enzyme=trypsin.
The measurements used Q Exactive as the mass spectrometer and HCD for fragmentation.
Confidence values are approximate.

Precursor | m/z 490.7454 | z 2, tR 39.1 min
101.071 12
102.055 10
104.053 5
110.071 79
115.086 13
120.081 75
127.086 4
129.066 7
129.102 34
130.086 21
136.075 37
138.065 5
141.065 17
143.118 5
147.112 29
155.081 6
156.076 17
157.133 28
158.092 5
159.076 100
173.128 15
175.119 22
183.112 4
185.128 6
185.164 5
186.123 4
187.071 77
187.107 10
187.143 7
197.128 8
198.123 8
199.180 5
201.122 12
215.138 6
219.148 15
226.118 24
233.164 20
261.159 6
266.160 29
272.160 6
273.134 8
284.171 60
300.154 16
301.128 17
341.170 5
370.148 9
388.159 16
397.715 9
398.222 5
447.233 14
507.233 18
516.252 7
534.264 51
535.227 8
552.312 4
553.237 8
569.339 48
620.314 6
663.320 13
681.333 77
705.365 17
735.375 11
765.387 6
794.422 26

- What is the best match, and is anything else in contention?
  1. DALFSYHK (prob. 0.99)

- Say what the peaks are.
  {"H immonium": 110.071, "F immonium": 120.081, "y1-18": 129.102, "y1-17": 130.086, "Y immonium": 136.075, "y1": 147.112, "int. AL-28": 157.133, "a2": 159.076, "int. AL": 185.128, "b2": 187.071, "int. LF-28": 233.164, "int. LF": 261.159, "y2-18": 266.160, "a3": 272.160, "int. YH-28": 273.134, "y2": 284.171, "b3": 300.154, "int. YH": 301.128, "y5(2+)": 341.170, "int. SYH-18": 370.148, "int. SYH": 388.159, "y6(2+)": 397.715, "b5-18": 516.252, "int. FSYH": 535.227, "y5-18": 663.320, "y5": 681.333, "y6": 794.422}

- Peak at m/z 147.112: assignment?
  The ion y1 gives the peak at m/z 147.112; it corresponds to the last residue (K), charge 1+.

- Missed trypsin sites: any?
  None were missed.

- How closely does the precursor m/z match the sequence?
  The theoretical m/z is 490.7454, which gives an error of -0.1 ppm.